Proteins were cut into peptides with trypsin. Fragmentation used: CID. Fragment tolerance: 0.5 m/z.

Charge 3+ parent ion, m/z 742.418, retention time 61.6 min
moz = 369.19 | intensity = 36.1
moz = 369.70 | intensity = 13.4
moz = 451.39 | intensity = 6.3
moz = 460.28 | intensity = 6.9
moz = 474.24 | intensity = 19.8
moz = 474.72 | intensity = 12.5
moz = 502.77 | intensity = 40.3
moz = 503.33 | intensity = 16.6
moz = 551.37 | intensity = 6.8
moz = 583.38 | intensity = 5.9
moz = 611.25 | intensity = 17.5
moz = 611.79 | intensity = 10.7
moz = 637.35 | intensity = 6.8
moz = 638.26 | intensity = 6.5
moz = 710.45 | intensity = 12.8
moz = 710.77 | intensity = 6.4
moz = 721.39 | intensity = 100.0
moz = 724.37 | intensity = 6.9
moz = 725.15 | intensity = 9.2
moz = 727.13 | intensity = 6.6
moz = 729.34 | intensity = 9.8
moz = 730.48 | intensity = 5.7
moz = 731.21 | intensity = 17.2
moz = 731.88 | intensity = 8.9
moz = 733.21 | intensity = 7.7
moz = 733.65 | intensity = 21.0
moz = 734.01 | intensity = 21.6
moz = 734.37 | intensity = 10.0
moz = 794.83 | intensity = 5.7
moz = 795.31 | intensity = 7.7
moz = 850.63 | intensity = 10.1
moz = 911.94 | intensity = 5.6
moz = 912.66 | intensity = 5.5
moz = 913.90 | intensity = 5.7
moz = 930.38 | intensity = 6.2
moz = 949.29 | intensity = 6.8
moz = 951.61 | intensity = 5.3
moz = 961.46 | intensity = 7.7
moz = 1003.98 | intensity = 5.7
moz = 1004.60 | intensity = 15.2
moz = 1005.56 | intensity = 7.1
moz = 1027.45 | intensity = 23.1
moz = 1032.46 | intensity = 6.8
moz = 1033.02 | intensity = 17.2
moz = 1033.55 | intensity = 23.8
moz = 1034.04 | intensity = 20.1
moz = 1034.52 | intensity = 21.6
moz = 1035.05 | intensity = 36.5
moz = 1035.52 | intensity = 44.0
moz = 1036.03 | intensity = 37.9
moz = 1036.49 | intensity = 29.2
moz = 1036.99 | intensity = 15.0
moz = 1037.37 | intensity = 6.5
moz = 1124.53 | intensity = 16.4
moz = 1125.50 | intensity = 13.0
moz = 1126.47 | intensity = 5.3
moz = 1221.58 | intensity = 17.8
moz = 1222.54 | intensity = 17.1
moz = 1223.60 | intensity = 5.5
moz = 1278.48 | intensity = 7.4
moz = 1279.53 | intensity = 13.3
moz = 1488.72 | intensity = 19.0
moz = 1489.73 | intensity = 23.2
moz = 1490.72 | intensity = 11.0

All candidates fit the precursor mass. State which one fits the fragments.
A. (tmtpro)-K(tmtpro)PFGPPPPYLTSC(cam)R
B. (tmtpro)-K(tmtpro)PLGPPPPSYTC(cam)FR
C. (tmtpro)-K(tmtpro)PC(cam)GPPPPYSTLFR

B. Matched b and y ions: 3 for A, 13 for B and 2 for C.

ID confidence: 99%
Fragment ions: 369.19: b1^2 | 474.24: b3^2 | 502.77: b4^2 | 551.37: b5^2 | 583.38: y4 | 611.25: y10^2 | 729.34: y5-NH3 | 730.48: y5-NH3 iso1 | 930.38: y7 | 1004.60: b4 | 1005.56: b4 iso1 | 1027.45: y8 | 1124.53: y9 | 1125.50: y9 iso1 | 1221.58: y10 | 1222.54: y10 iso1 | 1278.48: y11 | 1488.72: y13